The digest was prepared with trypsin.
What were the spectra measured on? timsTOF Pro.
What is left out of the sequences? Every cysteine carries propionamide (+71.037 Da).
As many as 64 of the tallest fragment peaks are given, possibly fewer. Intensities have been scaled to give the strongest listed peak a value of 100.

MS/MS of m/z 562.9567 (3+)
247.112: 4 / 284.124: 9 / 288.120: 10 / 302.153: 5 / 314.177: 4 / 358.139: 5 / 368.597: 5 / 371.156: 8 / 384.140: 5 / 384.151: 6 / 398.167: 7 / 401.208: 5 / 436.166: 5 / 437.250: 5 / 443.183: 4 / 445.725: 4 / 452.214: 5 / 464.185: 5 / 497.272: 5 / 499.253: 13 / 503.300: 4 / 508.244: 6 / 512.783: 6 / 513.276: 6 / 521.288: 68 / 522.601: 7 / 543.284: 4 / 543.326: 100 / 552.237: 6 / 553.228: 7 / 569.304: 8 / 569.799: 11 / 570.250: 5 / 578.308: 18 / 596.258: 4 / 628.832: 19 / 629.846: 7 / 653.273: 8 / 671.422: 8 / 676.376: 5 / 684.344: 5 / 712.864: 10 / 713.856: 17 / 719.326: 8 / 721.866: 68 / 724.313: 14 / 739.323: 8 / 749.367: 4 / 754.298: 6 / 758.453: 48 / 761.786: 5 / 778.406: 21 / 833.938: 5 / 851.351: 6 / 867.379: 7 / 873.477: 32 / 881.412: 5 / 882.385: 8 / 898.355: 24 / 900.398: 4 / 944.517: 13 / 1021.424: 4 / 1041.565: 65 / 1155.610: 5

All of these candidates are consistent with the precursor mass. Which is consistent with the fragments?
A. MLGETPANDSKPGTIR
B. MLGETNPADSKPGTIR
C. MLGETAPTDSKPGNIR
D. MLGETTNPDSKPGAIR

MLGETNPADSKPGTIR, listed as B. b and y ions with a match: 11 for A, 13 for B, 6 for C and 6 for D.

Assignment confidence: 0.99
Fragment ions:
  284.124 int. PAD
  288.120 int. GET
  302.153 b3
  371.156 int. PADS
  398.167 int. NPAD
  499.253 int. PADSK
  521.288 y10^2+
  543.326 y5
  569.304 y11-H2O^2+
  569.799 y11-NH3^2+
  578.308 y11^2+
  628.832 y12^2+
  671.422 y6
  684.344 y13-H2O^2+
  712.864 y14-H2O^2+
  721.866 y14^2+
  758.453 y7
  778.406 y15^2+
  873.477 y8
  944.517 y9
  1041.565 y10
  1155.610 y11